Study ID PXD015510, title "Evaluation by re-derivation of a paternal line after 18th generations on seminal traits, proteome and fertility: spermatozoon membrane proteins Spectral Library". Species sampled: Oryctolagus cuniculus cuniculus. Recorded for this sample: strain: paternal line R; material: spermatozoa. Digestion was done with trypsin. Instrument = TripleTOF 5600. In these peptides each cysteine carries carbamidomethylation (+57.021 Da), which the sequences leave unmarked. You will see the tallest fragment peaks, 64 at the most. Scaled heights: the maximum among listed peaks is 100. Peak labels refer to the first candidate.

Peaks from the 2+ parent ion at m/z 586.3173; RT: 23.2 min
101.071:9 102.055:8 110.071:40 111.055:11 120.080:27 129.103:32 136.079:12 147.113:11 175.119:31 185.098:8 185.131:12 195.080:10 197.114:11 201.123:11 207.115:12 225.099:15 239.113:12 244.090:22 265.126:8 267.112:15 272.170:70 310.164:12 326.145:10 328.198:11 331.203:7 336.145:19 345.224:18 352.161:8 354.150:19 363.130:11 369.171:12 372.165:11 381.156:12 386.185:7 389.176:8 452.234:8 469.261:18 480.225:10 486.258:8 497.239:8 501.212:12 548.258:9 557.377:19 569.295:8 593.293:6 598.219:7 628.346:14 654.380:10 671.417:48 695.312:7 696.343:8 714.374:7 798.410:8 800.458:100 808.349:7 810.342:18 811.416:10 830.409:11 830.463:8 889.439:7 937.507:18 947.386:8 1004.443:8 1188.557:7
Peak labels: y1 175.119 | y3 345.224 | y5 557.377 | y6 671.417 | y7 800.458 | y8 937.507 | y8++ 469.261 | b3 372.165 | b4 501.212 | y3-NH3 328.198 | b3-H2O 354.150 | b5-NH3 598.219 | a2 207.115 | internal SH 225.099 | internal EN 244.090 | E immonium 102.055 | H immonium 110.071 | F immonium 120.080
Assignment: FSHENVIGIR
Chance of being right: 99%
Modified residues: none; Calculated mass: 1170.6146 Da; Bond coverage: 6 of 9; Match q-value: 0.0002; Protein match: mitogen-activated protein kinase (MAPK3, G1T5Z7); Precursor neutral mass: 1170.620 Da; Stretches of unproven order: F1-S2, V6-I7, G8-I9